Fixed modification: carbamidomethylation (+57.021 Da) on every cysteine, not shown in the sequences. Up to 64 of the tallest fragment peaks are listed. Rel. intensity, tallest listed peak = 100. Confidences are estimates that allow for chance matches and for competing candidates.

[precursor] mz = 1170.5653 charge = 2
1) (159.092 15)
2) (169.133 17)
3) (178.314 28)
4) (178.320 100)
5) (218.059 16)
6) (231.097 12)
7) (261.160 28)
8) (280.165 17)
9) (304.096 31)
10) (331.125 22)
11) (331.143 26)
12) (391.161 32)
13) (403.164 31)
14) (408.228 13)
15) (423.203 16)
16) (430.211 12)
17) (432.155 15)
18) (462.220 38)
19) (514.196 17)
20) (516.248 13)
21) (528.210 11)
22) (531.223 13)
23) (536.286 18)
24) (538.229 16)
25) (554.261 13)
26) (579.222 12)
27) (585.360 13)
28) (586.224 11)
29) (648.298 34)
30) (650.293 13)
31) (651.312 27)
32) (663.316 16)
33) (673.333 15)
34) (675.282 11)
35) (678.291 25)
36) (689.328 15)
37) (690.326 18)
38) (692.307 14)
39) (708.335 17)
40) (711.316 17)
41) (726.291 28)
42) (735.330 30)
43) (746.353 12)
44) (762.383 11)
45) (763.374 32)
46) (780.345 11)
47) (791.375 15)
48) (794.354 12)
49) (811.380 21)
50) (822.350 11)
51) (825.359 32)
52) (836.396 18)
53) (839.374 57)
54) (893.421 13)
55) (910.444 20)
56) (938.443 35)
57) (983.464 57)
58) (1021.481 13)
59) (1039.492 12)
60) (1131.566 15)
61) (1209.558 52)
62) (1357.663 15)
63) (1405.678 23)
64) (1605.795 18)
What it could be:
- GCLVKDYFPEPVTVSWN[Deamidated]SGAL (prob. 90%)
Modifications: deamidation on N17 | Precursor error: +0.7 ppm | Share of listed intensity explained: 30% | Bond coverage: 11 of 20 | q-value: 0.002 | Residues whose order the peaks leave open: G1-C2, K5-D6, P9-E10, P11-V12, T13-V14, N17-L21
Peak assignments: 159.092: immonium W, 218.059: b2, 331.125: internal N[Deamidated]SGA, 331.143: b3, 430.211: b4, 462.220: y5, 554.261: internal KDYF, 648.298: y6, 673.333: b6, 735.330: y7, 836.396: b7, 983.464: b8, 1131.566: y11, 1209.558: b10, 1357.663: y13, 1405.678: b12, 1605.795: b14

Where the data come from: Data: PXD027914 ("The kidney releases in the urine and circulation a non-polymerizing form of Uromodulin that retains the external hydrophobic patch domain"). Species of origin: Homo sapiens. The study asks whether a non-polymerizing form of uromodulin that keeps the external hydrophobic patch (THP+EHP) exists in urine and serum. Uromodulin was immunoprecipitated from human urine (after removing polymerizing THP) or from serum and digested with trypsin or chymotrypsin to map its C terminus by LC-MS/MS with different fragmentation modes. The sample: method: Orbitrap Fusion Lumos, chymotrypsin digest, EThcD. Peptides were generated by digestion with chymotrypsin. Fragmentation technique: HCD.